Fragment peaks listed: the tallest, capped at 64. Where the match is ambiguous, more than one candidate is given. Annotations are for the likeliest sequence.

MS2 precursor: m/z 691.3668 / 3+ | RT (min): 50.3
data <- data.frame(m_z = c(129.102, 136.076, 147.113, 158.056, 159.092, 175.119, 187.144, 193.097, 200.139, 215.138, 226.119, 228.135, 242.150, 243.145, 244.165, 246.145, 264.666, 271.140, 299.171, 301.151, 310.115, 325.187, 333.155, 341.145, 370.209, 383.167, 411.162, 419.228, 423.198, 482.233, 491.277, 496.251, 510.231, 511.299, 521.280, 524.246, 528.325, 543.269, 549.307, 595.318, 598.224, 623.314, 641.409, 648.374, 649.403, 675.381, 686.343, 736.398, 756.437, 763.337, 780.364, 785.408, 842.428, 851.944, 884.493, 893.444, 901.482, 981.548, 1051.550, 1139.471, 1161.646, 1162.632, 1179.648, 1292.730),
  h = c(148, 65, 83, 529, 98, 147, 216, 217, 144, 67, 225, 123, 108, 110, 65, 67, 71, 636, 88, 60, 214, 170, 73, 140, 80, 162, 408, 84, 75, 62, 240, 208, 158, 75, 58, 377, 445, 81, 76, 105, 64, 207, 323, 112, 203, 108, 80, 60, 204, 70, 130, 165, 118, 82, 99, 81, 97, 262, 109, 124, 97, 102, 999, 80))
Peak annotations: y1 +K = 147.113, y4 +PQR = 528.325, y4^2+ = 264.666, y5 +L = 641.409, y6 +D = 756.437, y7 +Q = 884.493, y8 +P = 981.548, y8^2+ = 491.277, y10 +PT = 1179.648, y11 +I = 1292.730, y15^2+ = 851.944, y16^2+ +V = 901.482, b1 +[Carbamyl]-N = 158.056, b2 +L = 271.140, b3 +V = 370.209, b7 = 780.364, b8 +I = 893.444, y1-18 = 129.102, y4-17 = 511.299, y10-18 = 1161.646, y10-17 = 1162.632, b7-17 = 763.337, a2 = 243.145, int(PQ) = 226.119, int(GDH) = 310.115, int(PQD) = 341.145, int(TGDH) = 411.162, int(GDHI) = 423.198
Top candidate: [Carbamyl]-NLVTGDHIPTPQDLPQRK (very strong, 99%)
Modifications: carbamylation on the N-terminus
Calculated mass: 2071.0811 Da
Share of listed intensity explained: 58%
Cleavages seen: 11 of 17
Organism: Homo sapiens
Observed mass: 2071.079 Da

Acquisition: Source organism: Homo sapiens. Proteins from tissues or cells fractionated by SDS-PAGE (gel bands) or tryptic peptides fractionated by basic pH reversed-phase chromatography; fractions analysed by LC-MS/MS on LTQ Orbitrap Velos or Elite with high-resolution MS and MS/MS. Recorded for this sample: clinical group: histologically normal; time: adult; material: CD4+ T cells; extract: basic reversed-phase peptide fractionation; method: basic reversed-phase fractionation, LTQ Orbitrap Elite; fraction: 07. Digestion of the proteins employed trypsin. Fragmentation: HCD.